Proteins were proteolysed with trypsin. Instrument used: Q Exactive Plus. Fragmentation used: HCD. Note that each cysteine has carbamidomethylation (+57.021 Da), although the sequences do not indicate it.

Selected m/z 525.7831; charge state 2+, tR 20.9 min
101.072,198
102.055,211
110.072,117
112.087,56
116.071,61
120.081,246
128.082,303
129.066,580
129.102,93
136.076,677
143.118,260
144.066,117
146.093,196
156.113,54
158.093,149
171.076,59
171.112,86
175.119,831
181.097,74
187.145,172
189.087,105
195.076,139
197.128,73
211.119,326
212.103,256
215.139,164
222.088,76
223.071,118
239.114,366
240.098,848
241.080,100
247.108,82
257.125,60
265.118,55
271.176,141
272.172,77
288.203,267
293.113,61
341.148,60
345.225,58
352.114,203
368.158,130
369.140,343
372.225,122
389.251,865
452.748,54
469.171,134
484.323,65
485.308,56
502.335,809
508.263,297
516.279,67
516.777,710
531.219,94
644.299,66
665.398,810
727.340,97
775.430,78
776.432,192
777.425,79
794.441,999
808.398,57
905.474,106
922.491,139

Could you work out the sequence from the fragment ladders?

The precursor is at m/z 525.7831, its charge is 2+, and its neutral mass is 1049.552 Da.

y ladder from the C-terminus, baseline water + proton = 19.018:
y1 175.119: +156.101 = R
y2 288.203: +113.084 = L/I
y3 389.251: +101.048 = T
y4 502.335: +113.084 = L/I
y5 665.398: +163.063 = Y
y6 794.441: +129.043 = E
y7 922.491: +128.050 = Q
From the final y ion to the full peptide (MH+): 128.07 = Q

The assignment is QQEYLTIR, and calculation gives its mass as 1049.551 Da. Caveat: nothing in these steps tells L from I.

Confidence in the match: 99%
Fragment annotation: {"a_1": 101.072, "imm(E)": 102.055, "imm(R-NH3)": 112.087, "imm(Y)": 136.076, "y_1-NH3": 158.093, "y_1": 175.119, "int LT-CO": 187.145, "int LT-H2O": 197.128, "int LT": 215.139, "b_2-H2O": 239.114, "b_2-NH3": 240.098, "b_2": 257.125, "int EY-CO": 265.118, "y_2-NH3": 271.176, "y_2": 288.203, "int EY": 293.113, "b_3-H2O": 368.158, "b_3-NH3": 369.140, "y_3-NH3": 372.225, "y_3": 389.251, "y_7-H2O(2+)": 452.748, "y_4-H2O": 484.323, "y_4-NH3": 485.308, "y_4": 502.335, "prec-H2O(2+)": 516.777, "b_4-H2O": 531.219, "b_5-H2O": 644.299, "y_5": 665.398, "y_6-H2O": 776.432, "y_6": 794.441, "y_7-NH3": 905.474, "y_7": 922.491}